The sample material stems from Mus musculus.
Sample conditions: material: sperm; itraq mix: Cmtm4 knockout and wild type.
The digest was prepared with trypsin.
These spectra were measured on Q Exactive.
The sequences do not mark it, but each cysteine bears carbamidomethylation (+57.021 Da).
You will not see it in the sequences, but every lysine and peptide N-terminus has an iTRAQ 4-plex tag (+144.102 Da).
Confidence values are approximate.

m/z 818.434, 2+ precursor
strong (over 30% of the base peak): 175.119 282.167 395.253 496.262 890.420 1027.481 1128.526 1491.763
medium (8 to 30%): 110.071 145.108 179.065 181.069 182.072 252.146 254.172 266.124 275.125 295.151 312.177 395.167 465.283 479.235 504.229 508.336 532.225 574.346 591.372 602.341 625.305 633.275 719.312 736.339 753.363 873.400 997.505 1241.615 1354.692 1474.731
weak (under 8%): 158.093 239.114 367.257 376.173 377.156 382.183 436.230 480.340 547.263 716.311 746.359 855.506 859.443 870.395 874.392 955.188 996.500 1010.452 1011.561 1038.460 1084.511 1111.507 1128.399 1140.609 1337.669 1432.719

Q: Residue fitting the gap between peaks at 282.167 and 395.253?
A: The peaks are 113.086 apart, matching leucine or isoleucine (L/I) with residue mass 113.084.

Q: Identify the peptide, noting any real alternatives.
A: HLITHHQEPSHR - 99%

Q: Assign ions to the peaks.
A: y(1) (175.12), y(2) (312.18), y(4) (496.26), y(5) (625.31), y(6) (753.36), y(7) (890.42), y(8) (1027.48), y(9) (1128.53), y(10) (1241.62), y(11) (1354.69), b(1) (282.17), b(2) (395.25), b(3) (508.34), b(7) (1011.56), b(8) (1140.61), y(1)-NH3 (158.09), y(2)-NH3 (295.15), y(3)-NH3 (382.18), y(4)-NH3 (479.24), y(6)-NH3 (736.34), y(7)-NH3 (873.40), y(8)-NH3 (1010.45), y(9)-NH3 (1111.51), y(11)-NH3 (1337.67), b(4)-H2O (591.37), a(1) (254.17), a(2) (367.26), a(3) (480.34), internal TH (239.11), internal HQ (266.12), internal HH (275.13), internal THH (376.17), internal HQE-H2O (377.16), internal HQE (395.17), internal LITH (465.28), internal THHQ (504.23), internal HHQE (532.23), Imm-H (110.07), tag ion (145.11)

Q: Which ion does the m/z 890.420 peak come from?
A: The ion observed at m/z 890.420 is y(7). It represents the last 7 residues (HQEPSHR), charge 1+.

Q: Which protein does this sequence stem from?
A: Cilia- and flagella-associated protein 107 (Cfap107, Q4KKZ1), residues 83 to 94.

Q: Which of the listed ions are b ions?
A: b1, b2, b3, b7 and b8.

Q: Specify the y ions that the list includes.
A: y1, y2, y4, y5, y6, y7, y8, y9, y10 and y11.